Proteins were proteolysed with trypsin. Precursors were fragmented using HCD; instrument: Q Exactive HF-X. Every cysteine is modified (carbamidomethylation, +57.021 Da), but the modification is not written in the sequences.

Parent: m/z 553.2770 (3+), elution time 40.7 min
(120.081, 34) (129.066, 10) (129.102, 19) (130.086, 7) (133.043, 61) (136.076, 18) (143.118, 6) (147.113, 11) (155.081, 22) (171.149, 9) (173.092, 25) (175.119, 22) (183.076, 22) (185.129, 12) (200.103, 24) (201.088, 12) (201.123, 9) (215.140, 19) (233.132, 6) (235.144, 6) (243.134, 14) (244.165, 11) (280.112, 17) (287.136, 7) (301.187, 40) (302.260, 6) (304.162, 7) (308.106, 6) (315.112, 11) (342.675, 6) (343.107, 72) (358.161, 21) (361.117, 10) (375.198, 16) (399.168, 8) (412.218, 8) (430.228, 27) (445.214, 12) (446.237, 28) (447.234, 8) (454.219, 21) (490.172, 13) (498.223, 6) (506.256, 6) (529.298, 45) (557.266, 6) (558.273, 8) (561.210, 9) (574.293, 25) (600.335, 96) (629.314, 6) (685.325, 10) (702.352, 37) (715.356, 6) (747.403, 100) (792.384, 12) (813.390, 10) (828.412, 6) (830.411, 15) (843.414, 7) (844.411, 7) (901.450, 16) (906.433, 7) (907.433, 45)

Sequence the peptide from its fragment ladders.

From precursor m/z 553.2770 and charge 3+, the neutral mass comes to 1656.809 Da.

y ions in order from the C-terminus, measured from water plus a proton (19.018):
y1 175.119: +156.101 = R
y2 304.162: +129.043 = E
y3 375.198: +71.036 = A
y4 446.237: +71.039 = A
y5 574.293: +128.056 = Q
y6 702.352: +128.059 = Q
y7 830.411: +128.059 = Q
y8 901.450: +71.039 = A
Between the last y ion and the whole peptide (MH+): 756.37 = an unread stretch

Series: b; read from: N-terminus; start: a proton (1.007):
b2 243.134: +242.127 = possibly E + L/I, or K + N
b3 358.161: +115.027 = D
b5 558.273: +200.112 = possibly L/I + S, or T + V
b6 629.314: +71.041 = A
b8 828.412: +199.098 = possibly A + Q

Between the cleavages of b 629.314 and y 901.450, by the precursor mass: 128.06 = Q

Together the steps give (242.127 Da)D(200.112 Da)AQAQQQAAER, with each open stretch written as its mass.

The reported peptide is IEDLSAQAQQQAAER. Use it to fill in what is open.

242.127: IE, 242.127 by calculation
200.112: LS, 200.116 by calculation
Peptide mass: 1656.807 Da (calculated).

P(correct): 99%
Annotation: 175.119 [y1]; 215.140 [a2]; 243.134 [b2]; 287.136 [y2-NH3]; 304.162 [y2]; 342.675 [y6-H2O++]; 358.161 [b3]; 375.198 [y3]; 446.237 [y4]; 506.256 [y9-H2O++]; 557.266 [y5-NH3]; 558.273 [b5]; 574.293 [y5]; 629.314 [b6]; 685.325 [y6-NH3]; 702.352 [y6]; 813.390 [y7-NH3]; 828.412 [b8]; 830.411 [y7]; 901.450 [y8]